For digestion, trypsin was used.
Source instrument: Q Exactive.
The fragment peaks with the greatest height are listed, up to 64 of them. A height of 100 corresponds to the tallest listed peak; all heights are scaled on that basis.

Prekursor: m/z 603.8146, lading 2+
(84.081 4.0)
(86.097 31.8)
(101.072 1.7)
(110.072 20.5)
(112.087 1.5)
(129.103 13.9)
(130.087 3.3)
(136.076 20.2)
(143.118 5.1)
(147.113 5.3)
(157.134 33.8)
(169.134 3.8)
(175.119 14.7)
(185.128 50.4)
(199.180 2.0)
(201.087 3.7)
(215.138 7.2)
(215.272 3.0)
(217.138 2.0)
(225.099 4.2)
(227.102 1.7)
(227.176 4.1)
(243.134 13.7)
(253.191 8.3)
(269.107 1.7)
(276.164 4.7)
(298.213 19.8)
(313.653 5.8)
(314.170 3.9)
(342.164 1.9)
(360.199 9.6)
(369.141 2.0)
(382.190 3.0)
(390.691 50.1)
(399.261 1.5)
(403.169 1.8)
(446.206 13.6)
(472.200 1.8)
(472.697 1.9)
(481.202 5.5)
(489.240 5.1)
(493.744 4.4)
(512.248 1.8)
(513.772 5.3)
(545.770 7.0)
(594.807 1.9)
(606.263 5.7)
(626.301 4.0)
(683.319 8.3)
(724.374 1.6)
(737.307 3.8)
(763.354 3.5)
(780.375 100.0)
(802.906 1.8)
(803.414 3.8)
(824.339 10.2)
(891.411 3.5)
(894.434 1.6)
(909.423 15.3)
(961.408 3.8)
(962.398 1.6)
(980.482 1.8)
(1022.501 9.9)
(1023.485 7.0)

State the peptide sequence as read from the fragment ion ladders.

At charge 2+, a precursor m/z of 603.8146 gives a neutral mass of 1205.615 Da.

Stepping through the y ions from the C-terminus, beginning from water plus a proton (19.018):
y1 175.119: +156.101 = R
y3 360.199: +185.080 = a gap consistent with A + N, or G + Q
y4 489.240: +129.041 = E
y5 626.301: +137.061 = H
y6 683.319: +57.018 = G
y7 780.375: +97.056 = P
y8 909.423: +129.048 = E
y9 1022.501: +113.078 = L/I
What remains between the final y ion and the whole peptide (MH+)? 184.12 = a gap consistent with A + L/I

b series, N-terminal residue first, counted from a proton (1.007):
b2 185.128: +184.121 = a gap consistent with A + L/I
b3 298.213: +113.085 = L/I

Combined: [gap 184.121]LEPGHE[gap 185.080]R. These steps give only the mass of each gap. L is written for L/I.

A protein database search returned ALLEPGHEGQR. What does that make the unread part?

184.121 = AL (calculated 184.121)
185.080 = GQ (calculated 185.080)
Total: 1205.615 Da calculated, 1205.615 Da from the precursor.

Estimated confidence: near certain
Ions assigned: 86.097: Imm-L/I, 101.072: Imm-Q, 110.072: Imm-H, 112.087: Imm-R-NH3, 157.134: a2, 175.119: y1, 185.128: b2, 199.180: int(LL-CO), 215.138: int(LE-CO), 227.102: int(EP), 227.176: int(LL), 243.134: int(LE), 298.213: b3, 313.653: y5^2, 342.164: y6^2, 360.199: y3, 390.691: y7^2, 446.206: y8-H2O^2, 489.240: y4, 594.807: prec-H2O^2, 606.263: int(PGHEGQ), 626.301: y5, 683.319: y6, 763.354: y7-NH3, 780.375: y7, 891.411: y8-H2O, 909.423: y8, 1022.501: y9